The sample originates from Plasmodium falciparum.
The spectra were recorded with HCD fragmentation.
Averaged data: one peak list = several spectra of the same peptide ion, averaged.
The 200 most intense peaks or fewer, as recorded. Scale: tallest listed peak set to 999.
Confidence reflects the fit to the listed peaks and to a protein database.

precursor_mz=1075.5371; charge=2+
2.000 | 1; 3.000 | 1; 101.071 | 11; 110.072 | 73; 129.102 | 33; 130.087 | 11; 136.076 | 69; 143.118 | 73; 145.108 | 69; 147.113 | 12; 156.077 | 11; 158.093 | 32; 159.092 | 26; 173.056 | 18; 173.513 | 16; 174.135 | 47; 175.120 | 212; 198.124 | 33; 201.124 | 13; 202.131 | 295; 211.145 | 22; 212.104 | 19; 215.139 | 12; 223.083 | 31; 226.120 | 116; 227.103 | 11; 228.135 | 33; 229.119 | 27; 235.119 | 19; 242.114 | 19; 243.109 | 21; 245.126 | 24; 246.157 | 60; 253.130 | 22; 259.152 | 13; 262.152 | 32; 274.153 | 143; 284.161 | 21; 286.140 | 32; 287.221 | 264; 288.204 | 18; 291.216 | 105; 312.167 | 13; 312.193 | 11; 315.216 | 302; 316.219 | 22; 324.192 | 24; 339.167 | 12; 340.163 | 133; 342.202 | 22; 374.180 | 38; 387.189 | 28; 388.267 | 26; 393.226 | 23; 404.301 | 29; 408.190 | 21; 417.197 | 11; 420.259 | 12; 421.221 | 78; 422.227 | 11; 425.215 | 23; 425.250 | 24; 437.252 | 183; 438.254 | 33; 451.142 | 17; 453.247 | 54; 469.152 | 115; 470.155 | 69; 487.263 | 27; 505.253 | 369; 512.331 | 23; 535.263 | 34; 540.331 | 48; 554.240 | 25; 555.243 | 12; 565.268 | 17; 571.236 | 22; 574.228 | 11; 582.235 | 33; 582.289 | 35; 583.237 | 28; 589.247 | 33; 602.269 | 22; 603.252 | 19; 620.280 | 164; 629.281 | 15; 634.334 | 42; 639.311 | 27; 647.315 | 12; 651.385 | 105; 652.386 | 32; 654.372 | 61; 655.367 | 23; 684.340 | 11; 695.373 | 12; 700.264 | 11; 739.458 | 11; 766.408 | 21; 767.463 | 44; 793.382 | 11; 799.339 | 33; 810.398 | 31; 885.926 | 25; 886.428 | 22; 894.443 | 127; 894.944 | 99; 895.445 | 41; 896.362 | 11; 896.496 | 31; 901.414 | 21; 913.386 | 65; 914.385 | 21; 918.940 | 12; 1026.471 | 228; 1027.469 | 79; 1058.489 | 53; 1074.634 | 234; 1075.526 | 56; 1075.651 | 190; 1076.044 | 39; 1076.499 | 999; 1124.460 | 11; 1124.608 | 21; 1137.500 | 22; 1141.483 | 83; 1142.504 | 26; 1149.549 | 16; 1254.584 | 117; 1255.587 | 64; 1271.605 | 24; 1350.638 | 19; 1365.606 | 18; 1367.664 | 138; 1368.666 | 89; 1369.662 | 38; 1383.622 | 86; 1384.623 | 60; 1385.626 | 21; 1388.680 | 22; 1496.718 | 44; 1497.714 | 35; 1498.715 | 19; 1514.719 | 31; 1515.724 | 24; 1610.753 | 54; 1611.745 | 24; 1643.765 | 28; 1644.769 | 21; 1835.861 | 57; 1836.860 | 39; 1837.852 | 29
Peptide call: [iTRAQ4plex]-GIPQNLELDINC[Carbamidomethyl]SDYVR
Estimated confidence: firm, 99%
Molecular formula: C89[13C]3H148N25[15N]O31S; Bonds covered: 13 of 16; Residues whose order the peaks leave open: P3-Q4, S13-D14, Y15-V16
Peak assignments:
| m/z | ion |
|---|---|
| 101.071 | imm(Q) |
| 136.076 | imm(Y) |
| 145.108 | whole tag |
| 158.093 | y1-NH3 |
| 174.135 | a1 |
| 175.120 | y1 |
| 198.124 | int PQ-CO |
| 201.124 | int LD-CO |
| 202.131 | b1 |
| 211.145 | int IP |
| 226.120 | int PQ |
| 228.135 | int NL |
| 229.119 | int LD |
| 243.109 | int QN |
| 287.221 | a2 |
| 315.216 | b2 |
| 316.219 | b2 13C |
| 340.163 | int PQN |
| 342.202 | int LDI |
| 437.252 | y3 |
| 438.254 | y3 13C |
| 453.247 | int IPQN |
| 512.331 | a4 |
| 540.331 | b4 |
| 582.289 | int PQNLE |
| 639.311 | y5 |
| 654.372 | b5 |
| 655.367 | b5 13C |
| 695.373 | int PQNLEL |
| 739.458 | a6 |
| 767.463 | b6 |
| 799.339 | y6 |
| 896.362 | y7-NH3 |
| 896.496 | b7 |
| 913.386 | y7 |
| 914.385 | y7 13C |
| 1026.471 | y8 |
| 1027.469 | y8 13C |
| 1075.526 | p++ |
| 1076.044 | p++ 13C |
| 1124.460 | y9-NH3 |
| 1124.608 | b9 |
| 1141.483 | y9 |
| 1142.504 | y9 13C |
| 1254.584 | y10 |
| 1255.587 | y10 13C |
| 1365.606 | y11-H2O |
| 1383.622 | y11 |
| 1384.623 | y11 13C |
| 1385.626 | y11 13C2 |
| 1496.718 | y12 |
| 1497.714 | y12 13C |
| 1498.715 | y12 13C2 |
| 1610.753 | y13 |
| 1611.745 | y13 13C |
| 1835.861 | y15 |
| 1836.860 | y15 13C |
| 1837.852 | y15 13C2 |